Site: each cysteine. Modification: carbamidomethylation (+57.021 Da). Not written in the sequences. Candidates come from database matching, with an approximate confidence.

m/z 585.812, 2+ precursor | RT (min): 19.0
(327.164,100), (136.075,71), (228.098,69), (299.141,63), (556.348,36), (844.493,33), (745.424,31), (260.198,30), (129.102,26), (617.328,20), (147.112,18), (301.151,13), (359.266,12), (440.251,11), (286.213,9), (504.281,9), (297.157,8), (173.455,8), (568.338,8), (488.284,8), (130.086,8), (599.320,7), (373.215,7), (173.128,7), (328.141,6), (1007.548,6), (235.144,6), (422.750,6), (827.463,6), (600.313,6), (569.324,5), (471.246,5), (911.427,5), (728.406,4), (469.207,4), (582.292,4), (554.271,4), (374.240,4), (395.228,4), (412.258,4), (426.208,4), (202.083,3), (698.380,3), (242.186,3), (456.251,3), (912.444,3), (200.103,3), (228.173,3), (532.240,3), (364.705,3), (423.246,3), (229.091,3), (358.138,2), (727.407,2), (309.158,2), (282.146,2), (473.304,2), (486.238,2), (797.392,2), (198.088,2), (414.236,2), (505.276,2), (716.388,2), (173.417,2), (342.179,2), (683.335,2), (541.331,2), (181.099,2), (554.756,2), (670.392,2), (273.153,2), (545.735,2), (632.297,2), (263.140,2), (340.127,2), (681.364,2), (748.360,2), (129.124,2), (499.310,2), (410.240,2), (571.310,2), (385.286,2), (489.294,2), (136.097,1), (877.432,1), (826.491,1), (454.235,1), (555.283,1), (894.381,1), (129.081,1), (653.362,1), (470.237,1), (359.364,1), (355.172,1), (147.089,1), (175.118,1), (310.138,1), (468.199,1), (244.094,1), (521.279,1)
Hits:
- YYVKENNLK (very high)
Modifications: none
Share of listed intensity explained: 49%
Bonds covered: 8 of 8
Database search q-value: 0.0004
Source protein: CinA-like protein (FN1929, Q8RHR9)
Protein positions: 161-169
Organism: Fusobacterium nucleatum
Precursor neutral mass: 1169.609 Da
Order not fixed by the main ion series: none
Matched peaks: 129.10: y1-18, 130.09: y1-17, 136.08: imm. Y, 147.11: y1, 228.17: VK internal, 235.14: YV-28 internal, 242.19: y2-18, 244.09: EN internal, 260.20: y2, 263.14: YV internal, 299.14: a2, 340.13: ENN-18 internal, 342.18: b5^2, 358.14: ENN internal, 364.71: y6-17^2, 373.22: y6^2, 374.24: y3, 414.24: y7-17^2, 422.75: y7^2, 426.21: b3, 488.28: y4, 504.28: y8^2, 599.32: y5-18, 617.33: y5, 683.34: b5, 727.41: y6-18, 728.41: y6-17, 745.42: y6, 797.39: b6, 826.49: y7-18, 827.46: y7-17, 844.49: y7, 911.43: b7, 1007.55: y8

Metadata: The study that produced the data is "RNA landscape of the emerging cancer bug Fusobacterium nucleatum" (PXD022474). Sample species: Fusobacterium nucleatum subsp. nucleatum ATCC 23726. Sample conditions: strain: ATCC 23726. The proteins underwent trypsin digestion. The instrument was Orbitrap Fusion, and the fragmentation method was HCD.